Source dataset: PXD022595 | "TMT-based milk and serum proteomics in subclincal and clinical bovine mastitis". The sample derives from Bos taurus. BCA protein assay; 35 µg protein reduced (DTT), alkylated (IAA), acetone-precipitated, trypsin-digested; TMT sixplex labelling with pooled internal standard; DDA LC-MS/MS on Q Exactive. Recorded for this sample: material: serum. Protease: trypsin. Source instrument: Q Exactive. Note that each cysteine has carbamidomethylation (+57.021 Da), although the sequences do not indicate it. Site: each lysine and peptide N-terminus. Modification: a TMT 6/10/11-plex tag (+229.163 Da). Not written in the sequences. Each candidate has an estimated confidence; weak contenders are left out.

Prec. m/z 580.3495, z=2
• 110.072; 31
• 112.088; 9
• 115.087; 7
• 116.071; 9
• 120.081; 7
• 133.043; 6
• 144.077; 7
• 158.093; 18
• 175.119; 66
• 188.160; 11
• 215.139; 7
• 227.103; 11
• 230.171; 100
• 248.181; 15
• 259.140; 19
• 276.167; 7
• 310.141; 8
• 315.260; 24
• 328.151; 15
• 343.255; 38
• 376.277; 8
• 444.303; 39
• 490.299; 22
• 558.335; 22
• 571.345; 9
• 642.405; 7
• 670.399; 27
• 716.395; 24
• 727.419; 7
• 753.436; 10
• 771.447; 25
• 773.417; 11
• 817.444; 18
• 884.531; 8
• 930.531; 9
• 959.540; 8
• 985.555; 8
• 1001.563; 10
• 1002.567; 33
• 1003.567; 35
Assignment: LTPETLTR
Confidence in the match: confident
Formula: C48[13C]4H91N12[15N]O16
Precursor mass error: +2.9 ppm
Intensity explained: 68%
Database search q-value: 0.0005
Measured neutral mass: 1158.684 Da
Stretches of unproven order: P3-E4
Peaks accounted for:
| m/z | ion |
|---|---|
| 175.119 | y1 |
| 276.167 | y2 |
| 490.299 | y4 |
| 716.395 | y6 |
| 817.444 | y7 |
| 343.255 | b1 |
| 444.303 | b2 |
| 670.399 | b4 |
| 771.447 | b5 |
| 884.531 | b6 |
| 158.093 | y1-NH3 |
| 259.140 | y2-NH3 |
| 753.436 | b5-H2O |
| 315.260 | a1 |
| 642.405 | a4 |
| 571.345 | prec-H2O++ |
| 215.139 | int TL |
| 227.103 | int PE |
| 310.141 | int TPE-H2O |
| 328.151 | int TPE |
| 112.088 | immonium R-NH3 |
| 230.171 | cleaved tag |